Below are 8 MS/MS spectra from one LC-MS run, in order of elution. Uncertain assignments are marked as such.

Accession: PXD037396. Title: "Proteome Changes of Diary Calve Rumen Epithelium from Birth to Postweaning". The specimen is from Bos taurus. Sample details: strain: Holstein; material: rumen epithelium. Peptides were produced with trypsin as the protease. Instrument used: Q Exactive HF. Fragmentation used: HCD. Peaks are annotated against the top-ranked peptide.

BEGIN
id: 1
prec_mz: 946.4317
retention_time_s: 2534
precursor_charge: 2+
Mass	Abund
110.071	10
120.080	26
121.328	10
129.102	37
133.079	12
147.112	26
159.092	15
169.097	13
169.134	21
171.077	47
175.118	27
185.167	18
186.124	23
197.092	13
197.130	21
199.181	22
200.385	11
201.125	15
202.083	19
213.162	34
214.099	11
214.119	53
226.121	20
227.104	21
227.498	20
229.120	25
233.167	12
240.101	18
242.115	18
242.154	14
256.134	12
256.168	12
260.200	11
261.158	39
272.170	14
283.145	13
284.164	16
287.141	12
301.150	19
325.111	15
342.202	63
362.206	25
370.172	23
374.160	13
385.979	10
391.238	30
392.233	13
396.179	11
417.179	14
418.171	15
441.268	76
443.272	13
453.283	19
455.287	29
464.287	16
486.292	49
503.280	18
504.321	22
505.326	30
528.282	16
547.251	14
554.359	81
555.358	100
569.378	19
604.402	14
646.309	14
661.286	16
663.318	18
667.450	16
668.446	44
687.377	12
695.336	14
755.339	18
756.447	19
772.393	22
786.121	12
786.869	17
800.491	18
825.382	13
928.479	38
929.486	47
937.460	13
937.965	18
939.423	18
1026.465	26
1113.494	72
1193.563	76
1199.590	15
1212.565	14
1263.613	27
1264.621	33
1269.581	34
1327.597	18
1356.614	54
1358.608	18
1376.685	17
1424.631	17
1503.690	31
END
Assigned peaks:
147.112 → y1 +K
261.158 → y2 +N
503.280 → y4 +EI
663.318 → y5 +C[Carbamidomethyl]
939.423 → y7 +FE
1026.465 → y8 +S
1113.494 → y9 +S
1212.565 → y10 +V
1269.581 → y11 +G
1356.614 → y12 +S
1503.690 → y13 +F
214.119 → b2 +VN
301.150 → b3 +S
129.102 → y1-18
786.869 → y14-18^2
197.092 → b2-17
283.145 → b3-18
370.172 → b4-18
661.286 → b7-18
186.124 → a2
120.080 → Imm-F
Match: VNSSFSGVSSFEC[Carbamidomethyl]EINK via the M+1 peak (99%)
PTMs: carbamidomethylation on C13
Backbone bonds with an ion: 13 of 16
Protein's organism: Bos taurus
Order taken from the database: V1-N2, F11-E12, E14-I15

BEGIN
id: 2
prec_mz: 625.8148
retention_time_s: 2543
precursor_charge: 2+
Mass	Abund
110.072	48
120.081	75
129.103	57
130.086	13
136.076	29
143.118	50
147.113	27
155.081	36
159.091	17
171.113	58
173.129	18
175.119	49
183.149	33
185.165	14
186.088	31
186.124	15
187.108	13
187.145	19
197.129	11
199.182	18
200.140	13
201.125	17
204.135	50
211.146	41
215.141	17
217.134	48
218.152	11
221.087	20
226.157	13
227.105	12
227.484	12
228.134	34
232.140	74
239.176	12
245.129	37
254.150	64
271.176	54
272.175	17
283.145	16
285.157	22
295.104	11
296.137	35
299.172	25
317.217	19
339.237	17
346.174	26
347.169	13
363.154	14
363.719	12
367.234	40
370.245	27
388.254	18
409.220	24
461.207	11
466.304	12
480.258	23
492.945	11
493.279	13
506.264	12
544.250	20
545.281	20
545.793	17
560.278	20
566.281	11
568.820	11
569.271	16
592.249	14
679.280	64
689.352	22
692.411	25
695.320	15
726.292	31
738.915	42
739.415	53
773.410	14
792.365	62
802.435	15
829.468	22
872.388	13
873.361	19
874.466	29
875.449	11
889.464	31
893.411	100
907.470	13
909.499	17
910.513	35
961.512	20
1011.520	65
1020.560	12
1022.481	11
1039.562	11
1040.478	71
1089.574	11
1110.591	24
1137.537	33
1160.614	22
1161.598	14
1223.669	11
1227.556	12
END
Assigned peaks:
175.119 → y1 +R
232.140 → y2 +G
347.169 → y3 +N[Deamidated]
461.207 → y4 +N
592.249 → y5 +M
679.280 → y6 +S
792.365 → y7 +L
893.411 → y8 +T
1040.478 → y9 +F
1137.537 → y10 +P
569.271 → y10^2
211.146 → b2 +IP
1022.481 → y9-18
183.149 → a2
346.174 → internal PFT
120.081 → Imm-F
Match: IPFTLSMNN[Deamidated]GR (99%)
PTMs: deamidation on N9
Mass error: +2.0 ppm
Backbone bonds with an ion: 10 of 10
Protein's organism: Bos taurus
Order taken from the database: none

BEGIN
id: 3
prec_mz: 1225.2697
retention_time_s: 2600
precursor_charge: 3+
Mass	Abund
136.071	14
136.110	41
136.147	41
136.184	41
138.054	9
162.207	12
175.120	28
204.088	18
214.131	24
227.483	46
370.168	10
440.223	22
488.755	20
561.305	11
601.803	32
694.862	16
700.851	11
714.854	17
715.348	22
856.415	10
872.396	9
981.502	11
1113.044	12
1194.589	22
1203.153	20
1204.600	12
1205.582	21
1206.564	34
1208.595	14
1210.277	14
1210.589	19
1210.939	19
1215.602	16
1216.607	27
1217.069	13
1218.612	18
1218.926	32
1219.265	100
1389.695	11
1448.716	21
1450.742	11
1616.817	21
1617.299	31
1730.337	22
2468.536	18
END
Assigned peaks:
175.120 → y1 +R
1204.600 → y10
1448.716 → y12 +PF
1617.299 → y28^2
1730.337 → y30^2 +PE
214.131 → b2 +GR
440.223 → b4 +PE
488.755 → b9^2
601.803 → b11^2 +PE
714.854 → b13^2 +PE
1113.044 → b20^2
1218.926 → precursor-18^3
1219.265 → precursor-17^3
Match: GRPEPGRPEPEPEPLPVC[Carbamidomethyl]TQ[Deamidated]PFSHYGQALC[Carbamidomethyl]LR via the M+1 peak (75%); GRPEPGRPEPEPEPLPVC[Carbamidomethyl]TQPFSHYGQALC[Carbamidomethyl]LR via the M+2 peak (10%)

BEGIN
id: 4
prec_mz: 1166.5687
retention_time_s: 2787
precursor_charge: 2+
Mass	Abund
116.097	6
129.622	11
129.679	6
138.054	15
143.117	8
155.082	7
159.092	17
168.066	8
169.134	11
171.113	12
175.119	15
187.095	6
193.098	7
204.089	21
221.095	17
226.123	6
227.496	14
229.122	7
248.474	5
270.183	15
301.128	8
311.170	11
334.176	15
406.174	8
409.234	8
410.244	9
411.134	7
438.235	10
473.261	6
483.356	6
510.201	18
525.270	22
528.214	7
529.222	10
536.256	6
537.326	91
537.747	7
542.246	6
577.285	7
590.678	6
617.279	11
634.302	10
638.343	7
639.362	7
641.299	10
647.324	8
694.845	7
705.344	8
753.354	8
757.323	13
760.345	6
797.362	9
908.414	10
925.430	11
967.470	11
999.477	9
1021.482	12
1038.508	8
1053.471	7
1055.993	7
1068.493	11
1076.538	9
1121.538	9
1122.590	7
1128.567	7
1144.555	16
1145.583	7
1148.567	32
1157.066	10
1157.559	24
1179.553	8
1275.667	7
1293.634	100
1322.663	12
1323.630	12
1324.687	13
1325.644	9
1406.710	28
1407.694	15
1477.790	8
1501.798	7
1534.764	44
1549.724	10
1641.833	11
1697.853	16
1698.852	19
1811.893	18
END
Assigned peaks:
537.326 → y4
967.470 → y7 +WED
1293.634 → y10 +PQT
647.324 → y10^2
1406.710 → y11 +L
1534.764 → y13 +GA
1697.853 → y14 +Y
1811.893 → y15 +N
999.477 → y16^2 +W
221.095 → b2 +GY
334.176 → b3 +I
634.302 → b5 +WN
797.362 → b6 +Y
925.430 → b8 +GA
1038.508 → b9 +L
1179.553 → y9-17
694.845 → y11-18^2
1128.567 → y18-18^2
617.279 → b5-17
1021.482 → b9-17
193.098 → a2
1157.066 → precursor-18^2
1157.559 → precursor-17^2
301.128 → internal WN
406.174 → internal NYGA
159.092 → Imm-W
1698.852 → y14 iso1
Match: GYIWNYGALPQTWEDPHRK via the M+1 peak (99%)
PTMs: none
Backbone bonds with an ion: 9 of 18
Protein's organism: Bos taurus
Order taken from the database: G1-Y2, G7-A8, P10-T12, W13-D15, P16-K19

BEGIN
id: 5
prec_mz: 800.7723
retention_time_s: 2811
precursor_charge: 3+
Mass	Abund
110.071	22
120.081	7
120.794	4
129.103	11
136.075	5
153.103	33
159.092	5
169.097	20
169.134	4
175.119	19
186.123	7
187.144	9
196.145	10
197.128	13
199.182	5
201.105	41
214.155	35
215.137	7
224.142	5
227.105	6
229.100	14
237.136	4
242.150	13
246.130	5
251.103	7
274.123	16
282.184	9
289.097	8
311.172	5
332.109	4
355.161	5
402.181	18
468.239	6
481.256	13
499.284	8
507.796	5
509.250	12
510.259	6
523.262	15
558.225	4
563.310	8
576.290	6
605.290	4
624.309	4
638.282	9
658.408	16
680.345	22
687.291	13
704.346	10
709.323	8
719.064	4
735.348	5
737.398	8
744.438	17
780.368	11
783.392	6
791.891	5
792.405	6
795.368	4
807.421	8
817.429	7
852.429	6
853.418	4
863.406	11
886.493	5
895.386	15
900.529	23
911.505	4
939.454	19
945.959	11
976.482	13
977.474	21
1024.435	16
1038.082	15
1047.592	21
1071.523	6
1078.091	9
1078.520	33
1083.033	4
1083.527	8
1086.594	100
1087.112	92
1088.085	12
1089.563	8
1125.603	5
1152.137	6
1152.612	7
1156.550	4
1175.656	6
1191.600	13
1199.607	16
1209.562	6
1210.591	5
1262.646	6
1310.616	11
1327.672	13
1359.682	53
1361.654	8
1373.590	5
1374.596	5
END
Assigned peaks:
175.119 → y1 +R
744.438 → y6
900.529 → y8 +GV
1047.592 → y9 +F
1175.656 → y10 +Q
911.505 → y16^2
1038.082 → y18^2 +PR
1152.137 → y20^2 +MP
229.100 → b2 +PM
886.493 → b8
1078.091 → y19-17^2
201.105 → a2
658.408 → internal PPRPPL
120.081 → Imm-F
Match: PMPPRPPLPNQQFGVSLQQLR (98%)
PTMs: none
Mass error: +2.3 ppm
Backbone bonds with an ion: 10 of 20
Protein's organism: Bos taurus
Order taken from the database: P4-R5, P6-L8, P9-Q11, G14-V15, S16-L20

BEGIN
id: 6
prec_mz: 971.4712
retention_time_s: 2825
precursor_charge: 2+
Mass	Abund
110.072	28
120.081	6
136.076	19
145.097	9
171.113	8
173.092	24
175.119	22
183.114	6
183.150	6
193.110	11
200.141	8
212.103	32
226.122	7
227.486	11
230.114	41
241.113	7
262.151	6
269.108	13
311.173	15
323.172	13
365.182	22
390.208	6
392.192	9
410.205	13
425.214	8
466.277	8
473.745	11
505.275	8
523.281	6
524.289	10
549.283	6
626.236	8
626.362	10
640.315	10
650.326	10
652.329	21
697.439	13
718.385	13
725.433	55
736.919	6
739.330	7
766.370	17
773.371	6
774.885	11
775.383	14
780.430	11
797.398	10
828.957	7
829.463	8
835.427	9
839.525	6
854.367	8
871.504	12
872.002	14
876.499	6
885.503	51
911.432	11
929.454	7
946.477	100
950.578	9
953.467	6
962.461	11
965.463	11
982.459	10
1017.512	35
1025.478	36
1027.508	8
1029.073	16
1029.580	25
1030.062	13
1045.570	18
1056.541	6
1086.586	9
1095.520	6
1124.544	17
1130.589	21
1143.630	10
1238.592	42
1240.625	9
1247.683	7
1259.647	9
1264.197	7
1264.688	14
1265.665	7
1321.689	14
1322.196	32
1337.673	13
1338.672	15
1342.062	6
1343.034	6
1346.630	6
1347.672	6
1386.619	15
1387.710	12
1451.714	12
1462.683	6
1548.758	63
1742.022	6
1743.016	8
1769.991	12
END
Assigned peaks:
175.119 → y1 +R
549.283 → y4 +TSW
650.326 → y5 +T
797.398 → y6 +F
911.432 → y7 +N
1025.478 → y8 +N
1124.544 → y9 +V
1238.592 → y10 +N
1337.673 → y11 +V
1451.714 → y12 +N
1548.758 → y13 +P
774.885 → y13^2
173.092 → b2 +TA
230.114 → b3 +G
766.370 → y13-17^2
212.103 → b3-18
145.097 → a2
962.461 → precursor-17^2
311.173 → internal PNV
425.214 → internal PNVN
120.081 → Imm-F
136.076 → Imm-Y
775.383 → y13^2 iso1
1338.672 → y11 iso1
Match: TAGYPNVNVNNFTTSWR via the M+1 peak (99%)
PTMs: none
Backbone bonds with an ion: 13 of 16
Protein's organism: Bos taurus
Order taken from the database: T1-A2, T14-W16

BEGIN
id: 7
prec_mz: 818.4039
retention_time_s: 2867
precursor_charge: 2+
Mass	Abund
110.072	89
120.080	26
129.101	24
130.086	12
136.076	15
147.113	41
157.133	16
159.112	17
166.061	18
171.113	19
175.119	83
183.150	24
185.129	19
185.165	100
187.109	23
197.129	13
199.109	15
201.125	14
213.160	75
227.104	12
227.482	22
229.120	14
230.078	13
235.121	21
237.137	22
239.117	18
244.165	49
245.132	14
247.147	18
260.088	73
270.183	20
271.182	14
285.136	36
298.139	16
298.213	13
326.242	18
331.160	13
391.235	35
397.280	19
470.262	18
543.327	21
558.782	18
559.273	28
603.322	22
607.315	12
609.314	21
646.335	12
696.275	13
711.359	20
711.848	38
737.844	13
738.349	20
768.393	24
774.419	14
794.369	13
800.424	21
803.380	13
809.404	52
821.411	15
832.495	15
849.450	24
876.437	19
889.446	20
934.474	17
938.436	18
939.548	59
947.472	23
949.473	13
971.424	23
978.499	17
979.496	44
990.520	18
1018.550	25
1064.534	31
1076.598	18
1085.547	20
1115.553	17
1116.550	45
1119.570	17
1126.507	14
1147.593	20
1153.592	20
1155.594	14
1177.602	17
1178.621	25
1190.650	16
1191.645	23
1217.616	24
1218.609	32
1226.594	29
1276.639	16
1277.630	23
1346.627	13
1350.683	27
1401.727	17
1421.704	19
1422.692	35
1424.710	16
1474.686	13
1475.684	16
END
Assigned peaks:
175.119 → y1 +R
939.548 → y7
1076.598 → y8 +H
1190.650 → y9 +N
1350.683 → y10 +C[Carbamidomethyl]
285.136 → b2 +FH
696.275 → b5 +C[Carbamidomethyl]NH
110.072 → Imm-H
120.080 → Imm-F
1191.645 → y9 iso1
Match: FHC[Carbamidomethyl]NHPFLFFIR via the M+1 peak (60%)

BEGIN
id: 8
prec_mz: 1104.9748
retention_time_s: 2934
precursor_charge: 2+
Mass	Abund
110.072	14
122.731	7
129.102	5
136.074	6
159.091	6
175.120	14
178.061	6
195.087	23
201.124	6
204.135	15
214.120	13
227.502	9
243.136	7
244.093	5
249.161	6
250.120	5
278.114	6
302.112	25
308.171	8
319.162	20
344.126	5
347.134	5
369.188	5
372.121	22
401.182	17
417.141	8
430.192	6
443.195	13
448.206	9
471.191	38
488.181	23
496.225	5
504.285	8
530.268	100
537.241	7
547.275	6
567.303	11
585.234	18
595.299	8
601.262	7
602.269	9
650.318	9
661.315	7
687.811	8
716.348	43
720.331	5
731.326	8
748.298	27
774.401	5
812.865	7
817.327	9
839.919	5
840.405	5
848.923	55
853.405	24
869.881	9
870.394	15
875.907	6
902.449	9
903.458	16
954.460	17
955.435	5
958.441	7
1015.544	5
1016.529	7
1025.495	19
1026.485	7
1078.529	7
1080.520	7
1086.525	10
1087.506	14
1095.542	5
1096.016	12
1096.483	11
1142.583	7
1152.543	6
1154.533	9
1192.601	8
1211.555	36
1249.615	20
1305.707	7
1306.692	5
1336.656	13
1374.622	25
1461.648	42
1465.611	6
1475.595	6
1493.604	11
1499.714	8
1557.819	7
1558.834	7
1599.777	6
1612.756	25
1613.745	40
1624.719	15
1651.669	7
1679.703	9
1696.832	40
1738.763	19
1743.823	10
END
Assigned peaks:
175.120 → y1 +R
530.268 → y5
716.348 → y6 +W
853.405 → y7 +H
954.460 → y8 +T
1025.495 → y9 +A
1154.533 → y10 +E
1211.555 → y11 +G
1374.622 → y12 +Y
687.811 → y12^2
1461.648 → y13 +S
731.326 → y13^2
1624.719 → y14 +Y
812.865 → y14^2
1738.763 → y15 +N
869.881 → y15^2
372.121 → b3 +C[Pyro-carbamidomethyl]DL
471.191 → b4 +V
585.234 → b5 +N
748.298 → b6 +Y
1493.604 → b13
1679.703 → b14 +W
817.327 → b7-18
1475.595 → b13-18
344.126 → a3
443.195 → a4
1465.611 → a13
214.120 → internal VN
250.120 → internal NY-28
278.114 → internal NY
110.072 → Imm-H
136.074 → Imm-Y
159.091 → Imm-W
Match: C[Pyro-carbamidomethyl]DLVNYSYGEATHWPNSGR (70%)